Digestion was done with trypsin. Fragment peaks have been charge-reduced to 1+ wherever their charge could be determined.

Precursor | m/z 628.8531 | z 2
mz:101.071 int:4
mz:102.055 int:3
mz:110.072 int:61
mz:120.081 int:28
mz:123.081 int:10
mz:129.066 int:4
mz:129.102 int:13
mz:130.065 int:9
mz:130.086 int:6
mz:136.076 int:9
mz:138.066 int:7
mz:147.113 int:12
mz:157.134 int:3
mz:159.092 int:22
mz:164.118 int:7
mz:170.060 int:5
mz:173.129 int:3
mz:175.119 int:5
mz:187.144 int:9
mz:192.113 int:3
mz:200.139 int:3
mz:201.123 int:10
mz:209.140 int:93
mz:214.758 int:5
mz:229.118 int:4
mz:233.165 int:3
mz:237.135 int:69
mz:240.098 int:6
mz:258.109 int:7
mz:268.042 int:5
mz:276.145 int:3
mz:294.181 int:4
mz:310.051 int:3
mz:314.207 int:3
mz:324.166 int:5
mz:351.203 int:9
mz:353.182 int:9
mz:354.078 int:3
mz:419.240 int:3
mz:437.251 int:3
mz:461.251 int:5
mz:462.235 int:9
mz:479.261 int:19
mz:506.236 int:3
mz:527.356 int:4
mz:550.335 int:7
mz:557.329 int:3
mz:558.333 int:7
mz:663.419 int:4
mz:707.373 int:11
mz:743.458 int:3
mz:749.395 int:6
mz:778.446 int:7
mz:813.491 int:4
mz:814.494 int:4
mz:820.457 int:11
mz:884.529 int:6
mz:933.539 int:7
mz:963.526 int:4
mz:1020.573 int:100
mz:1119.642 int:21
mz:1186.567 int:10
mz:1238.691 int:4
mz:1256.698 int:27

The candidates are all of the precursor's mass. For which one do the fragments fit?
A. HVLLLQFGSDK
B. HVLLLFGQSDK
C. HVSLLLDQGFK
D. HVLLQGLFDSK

Option C. Number of matched b and y ions: 4 for A, 4 for B, 16 for C and 4 for D.

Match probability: 99%
Ions assigned: 147.113 y1, 294.181 y2, 351.203 y3, 479.261 y4, 707.373 y6, 820.457 y7, 933.539 y8, 1020.573 y9, 1119.642 y10, 237.135 b2, 324.166 b3, 437.251 b4, 550.335 b5, 663.419 b6, 778.446 b7, 963.526 b9, 129.102 y1-18, 130.086 y1-17, 461.251 y4-18, 462.235 y4-17, 419.240 b4-18, 209.140 a2, 1256.698 precursor, 173.129 internal SL-28, 201.123 internal SL, 229.118 internal LD, 314.207 internal SLL, 101.071 immonium Q, 110.072 immonium H, 120.081 immonium F